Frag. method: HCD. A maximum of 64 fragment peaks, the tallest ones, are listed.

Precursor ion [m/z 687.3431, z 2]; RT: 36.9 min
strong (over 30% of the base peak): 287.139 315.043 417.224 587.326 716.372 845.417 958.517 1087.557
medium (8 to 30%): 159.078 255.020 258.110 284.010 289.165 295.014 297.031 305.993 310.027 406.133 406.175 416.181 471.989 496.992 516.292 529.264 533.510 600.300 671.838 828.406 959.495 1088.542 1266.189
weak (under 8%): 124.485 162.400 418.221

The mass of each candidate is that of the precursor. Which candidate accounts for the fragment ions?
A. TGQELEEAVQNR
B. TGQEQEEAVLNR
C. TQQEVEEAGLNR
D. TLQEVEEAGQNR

Best fit: A
Matches among the b and y ions: 11 for A, 5 for B, 1 for C and 2 for D.

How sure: almost certain
Fragment matches: b2 at 159.08; internal-QE at 258.11; b3 at 287.14; y2 at 289.17; b4 at 416.18; y3 at 417.22; y4 at 516.29; b5 at 529.26; y5 at 587.33; y6 at 716.37; y7-NH3 at 828.41; y7 at 845.42; y8 at 958.52; y9 at 1087.56